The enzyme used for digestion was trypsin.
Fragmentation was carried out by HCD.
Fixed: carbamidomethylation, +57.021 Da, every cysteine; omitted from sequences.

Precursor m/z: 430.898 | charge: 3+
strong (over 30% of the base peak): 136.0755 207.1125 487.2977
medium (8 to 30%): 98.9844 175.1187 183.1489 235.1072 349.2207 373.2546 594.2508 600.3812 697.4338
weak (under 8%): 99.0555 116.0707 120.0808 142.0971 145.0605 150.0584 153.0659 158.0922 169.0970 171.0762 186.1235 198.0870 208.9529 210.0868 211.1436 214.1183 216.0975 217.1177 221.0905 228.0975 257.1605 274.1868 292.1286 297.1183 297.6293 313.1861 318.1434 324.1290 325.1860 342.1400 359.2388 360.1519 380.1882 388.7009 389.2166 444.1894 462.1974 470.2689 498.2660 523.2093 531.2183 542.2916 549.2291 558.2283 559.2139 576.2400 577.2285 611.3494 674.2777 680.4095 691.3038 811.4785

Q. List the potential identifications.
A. AYGSTNPINVVR [99%]

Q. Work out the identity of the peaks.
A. 136.08 [Imm-Y]; 145.06 [int GS]; 158.09 [y1-NH3]; 175.12 [y1]; 183.15 [int PI-CO]; 186.12 [int NV-CO]; 198.09 [int TN-H2O]; 207.11 [a2]; 211.14 [int PI]; 214.12 [int NV]; 216.10 [int TN]; 221.09 [int YG]; 235.11 [b2]; 257.16 [y2-NH3]; 274.19 [y2]; 292.13 [b3]; 313.19 [int NVV]; 325.19 [int NPI]; 349.22 [y6++]; 360.15 [int GSTN]; 373.25 [y3]; 462.20 [b5-H2O]; 470.27 [y4-NH3]; 487.30 [y4]; 576.24 [b6-H2O]; 577.23 [b6-NH3]; 594.25 [b6]; 600.38 [y5]; 674.28 [b7-NH3]; 680.41 [y6-NH3]; 691.30 [b7]; 697.43 [y6]; 811.48 [y7]

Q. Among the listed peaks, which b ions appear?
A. b2, b3, b6 and b7.